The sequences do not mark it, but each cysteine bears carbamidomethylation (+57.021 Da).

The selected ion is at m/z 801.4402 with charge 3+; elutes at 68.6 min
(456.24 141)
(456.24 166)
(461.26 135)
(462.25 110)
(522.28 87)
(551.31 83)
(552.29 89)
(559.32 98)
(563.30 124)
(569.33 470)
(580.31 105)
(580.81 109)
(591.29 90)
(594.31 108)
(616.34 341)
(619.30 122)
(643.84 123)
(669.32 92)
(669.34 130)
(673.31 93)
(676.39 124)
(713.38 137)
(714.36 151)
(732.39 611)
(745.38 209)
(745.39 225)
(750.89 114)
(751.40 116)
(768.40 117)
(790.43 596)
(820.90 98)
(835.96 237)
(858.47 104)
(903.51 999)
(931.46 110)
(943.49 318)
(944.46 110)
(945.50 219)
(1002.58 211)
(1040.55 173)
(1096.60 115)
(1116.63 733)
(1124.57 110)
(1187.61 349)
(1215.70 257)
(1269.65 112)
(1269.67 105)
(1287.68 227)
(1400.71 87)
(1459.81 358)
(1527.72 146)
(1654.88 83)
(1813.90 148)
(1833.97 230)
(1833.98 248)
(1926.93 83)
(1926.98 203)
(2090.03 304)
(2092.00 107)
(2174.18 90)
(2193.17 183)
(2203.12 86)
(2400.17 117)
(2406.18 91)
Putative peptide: EVINLYPNPFVNVINITDISK
Certainty: secure
Molecular formula: C111H176N26O33
Calculated mass: 2401.2893 Da
Backbone bonds with an ion: 14 of 20
Protein's organism: Chryseobacterium nematophagum
Interpreted peaks:
456.24  b4
462.25  y4
563.30  y5
569.33  b5
676.39  y6
732.39  b6
790.43  y7
835.96  y15++
903.51  y8
943.49  b8
1002.58  y9
1040.55  b9
1116.63  y10
1187.61  b10
1215.70  y11
1269.65  b11-NH3
1400.71  b12
1459.81  y13
1833.97  y16
2174.18  y19

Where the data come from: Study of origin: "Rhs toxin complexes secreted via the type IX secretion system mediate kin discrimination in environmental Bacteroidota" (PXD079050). The sample analysed here came from Chryseobacterium nematophagum. Experimental condition: material: culture supernatant (secreted proteins); genotype: wild type; time: overnight culture; extract: TCA precipitation. The proteins were cleaved with trypsin. Acquisition was done on timsTOF HT.